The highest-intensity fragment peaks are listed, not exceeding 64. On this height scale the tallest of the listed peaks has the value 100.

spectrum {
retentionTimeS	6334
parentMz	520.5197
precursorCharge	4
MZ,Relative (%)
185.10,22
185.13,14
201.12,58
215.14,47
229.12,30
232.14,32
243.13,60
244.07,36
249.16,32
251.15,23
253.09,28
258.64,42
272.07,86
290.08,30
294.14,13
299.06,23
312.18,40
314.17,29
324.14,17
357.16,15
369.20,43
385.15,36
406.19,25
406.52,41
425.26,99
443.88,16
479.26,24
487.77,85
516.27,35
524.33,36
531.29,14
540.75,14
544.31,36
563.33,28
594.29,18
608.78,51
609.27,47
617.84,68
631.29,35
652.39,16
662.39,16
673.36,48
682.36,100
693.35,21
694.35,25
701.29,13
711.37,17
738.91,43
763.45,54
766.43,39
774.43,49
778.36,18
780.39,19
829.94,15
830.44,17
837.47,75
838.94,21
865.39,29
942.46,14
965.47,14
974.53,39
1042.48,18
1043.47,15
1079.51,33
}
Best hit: EC[Carbamidomethyl]LQ[Deamidated]ALEFLHANQVIHR - likely; EC[Carbamidomethyl]LQALEFLHANQVIHR isolated at M+1 - long shot
Either deamidation, or the instrument picked a heavier isotope.
Measured neutral mass: 2078.050 Da
Fragment annotation, taking the likeliest candidate:
* 185.13 = int(AL)
* 215.14 = int(LQ[Deamidated]-CO)
* 243.13 = int(LQ[Deamidated])
* 251.15 = int(LH)
* 272.07 = b2-H2O+
* 290.08 = b2+
* 312.18 = y2+
* 314.17 = int(LQ[Deamidated]A)
* 385.15 = b3-H2O+
* 425.26 = y3+
* 487.77 = y8++
* 524.33 = y4+
* 544.31 = y9++
* 617.84 = y10++
* 652.39 = y5+
* 673.36 = y11-H2O++
* 682.36 = y11++
* 738.91 = y12++
* 766.43 = y6+
* 774.43 = y13++
* 778.36 = b13++
* 829.94 = y14-H2O++
* 830.44 = y14-NH3++
* 837.47 = y7+
* 838.94 = y14++
* 974.53 = y8+

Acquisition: The sample was prepared from Homo sapiens. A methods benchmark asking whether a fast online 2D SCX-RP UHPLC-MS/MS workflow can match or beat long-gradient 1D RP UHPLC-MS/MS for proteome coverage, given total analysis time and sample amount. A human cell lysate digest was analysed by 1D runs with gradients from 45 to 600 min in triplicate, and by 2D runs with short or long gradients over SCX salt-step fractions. The sample: run type: fraction series; material: cell lysate tryptic digest; method: 2D SCX-RP UHPLC-MS/MS, long gradients; fraction: SCX 100 mM salt step. The digesting enzyme was trypsin. The spectra were recorded with HCD fragmentation.